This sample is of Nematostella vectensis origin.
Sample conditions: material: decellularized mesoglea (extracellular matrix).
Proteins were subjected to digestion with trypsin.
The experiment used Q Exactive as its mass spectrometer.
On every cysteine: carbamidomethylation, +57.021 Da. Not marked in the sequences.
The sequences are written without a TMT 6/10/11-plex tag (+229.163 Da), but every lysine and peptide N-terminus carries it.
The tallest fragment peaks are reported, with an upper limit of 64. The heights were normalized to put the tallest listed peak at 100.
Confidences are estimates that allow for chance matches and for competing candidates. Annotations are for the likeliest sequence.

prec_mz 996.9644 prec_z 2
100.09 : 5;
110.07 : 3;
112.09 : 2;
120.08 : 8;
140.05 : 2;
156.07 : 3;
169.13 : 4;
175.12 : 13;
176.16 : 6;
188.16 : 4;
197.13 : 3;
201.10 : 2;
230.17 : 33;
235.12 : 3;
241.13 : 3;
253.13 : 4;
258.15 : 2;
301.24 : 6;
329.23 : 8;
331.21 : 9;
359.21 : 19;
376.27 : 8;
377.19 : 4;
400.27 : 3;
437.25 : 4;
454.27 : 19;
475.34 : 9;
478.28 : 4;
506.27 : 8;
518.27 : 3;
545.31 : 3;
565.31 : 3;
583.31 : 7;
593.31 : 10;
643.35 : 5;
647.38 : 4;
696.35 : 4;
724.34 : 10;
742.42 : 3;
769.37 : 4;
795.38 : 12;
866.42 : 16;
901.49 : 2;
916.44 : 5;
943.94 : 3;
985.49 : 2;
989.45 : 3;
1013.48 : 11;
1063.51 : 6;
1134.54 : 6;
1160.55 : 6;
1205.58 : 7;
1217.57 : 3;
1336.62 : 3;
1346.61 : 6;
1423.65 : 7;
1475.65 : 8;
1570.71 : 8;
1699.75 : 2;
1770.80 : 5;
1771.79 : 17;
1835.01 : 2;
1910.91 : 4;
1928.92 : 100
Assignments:
imm(R-NH3): 112.09
imm(F): 120.08
y1: 175.12
tag ion: 230.17
y2-CH4SO: 258.15
a1: 331.21
b1: 359.21
y4-CH4SO: 454.27
a2: 478.28
b2: 506.27
y4: 518.27
a3: 565.31
y5-CH4SO: 583.31
b3: 593.31
a4: 696.35
b4: 724.34
y7-CH4SO: 769.37
b5: 795.38
b6: 866.42
y8-CH4SO: 916.44
a7: 985.49
b7: 1013.48
y9-CH4SO: 1063.51
y10-CH4SO: 1134.54
b8: 1160.55
y11-CH4SO: 1205.58
b9: 1217.57
y12-CH4SO: 1336.62
b10: 1346.61
y13-CH4SO: 1423.65
b11: 1475.65
y14-CH4SO: 1570.71
Matches: {"EFSMAAFFGEEPVM(+15.99)R": "secure"}
Elemental formula: C87[13C]4H134N19[15N]O26S2; Backbone bonds with an ion: 12 of 14; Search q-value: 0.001; Precursor neutral mass: 1991.914 Da; Order not shown by the fragments: P12-M14